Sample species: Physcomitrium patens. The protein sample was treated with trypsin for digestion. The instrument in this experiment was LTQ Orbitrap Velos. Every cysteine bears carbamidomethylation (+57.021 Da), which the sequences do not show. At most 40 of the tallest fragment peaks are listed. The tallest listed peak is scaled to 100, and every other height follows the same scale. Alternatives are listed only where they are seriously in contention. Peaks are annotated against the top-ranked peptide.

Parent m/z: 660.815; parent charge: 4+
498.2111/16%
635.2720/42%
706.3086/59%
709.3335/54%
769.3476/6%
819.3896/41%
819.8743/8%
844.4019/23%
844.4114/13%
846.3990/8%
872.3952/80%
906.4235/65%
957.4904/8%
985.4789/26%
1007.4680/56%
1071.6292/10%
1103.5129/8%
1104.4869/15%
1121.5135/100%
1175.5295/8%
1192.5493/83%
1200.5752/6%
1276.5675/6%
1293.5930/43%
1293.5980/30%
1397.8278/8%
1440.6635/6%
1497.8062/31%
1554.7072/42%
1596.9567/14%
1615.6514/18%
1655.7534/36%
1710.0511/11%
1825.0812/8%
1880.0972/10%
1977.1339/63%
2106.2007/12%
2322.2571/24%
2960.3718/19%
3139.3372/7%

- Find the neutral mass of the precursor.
  Neutral mass: 2639.231 Da; formula: (m/z − 1.00728) × 4.

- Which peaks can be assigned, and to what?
  y3 = 498.2111, y4 = 635.2720, y5 = 706.3086, b6 = 709.3335, y14-NH3++ = 769.3476, y6 = 819.3896, y15-NH3++ = 819.8743, a7 = 844.4019, b7 = 872.3952, y7 = 906.4235, a8 = 957.4904, b8 = 985.4789, y8 = 1007.4680, y9-H2O = 1103.5129, y9-NH3 = 1104.4869, y9 = 1121.5135, y10-NH3 = 1175.5295, y10 = 1192.5493, b11 = 1200.5752, y11-NH3 = 1276.5675, y11 = 1293.5980, y12 = 1440.6635, y14 = 1554.7072, y15 = 1655.7534

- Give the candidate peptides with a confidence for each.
  1. PIVM(+15.99)HDYLTGGFTANTSLAHYCR	95%

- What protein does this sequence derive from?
  Ribulose bisphosphate carboxylase large chain (rbcL, P34915), residues 263 to 285.

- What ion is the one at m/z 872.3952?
  The peak at m/z 872.3952 is b7: the first 7 residues (PIVMHDY), charge 1+.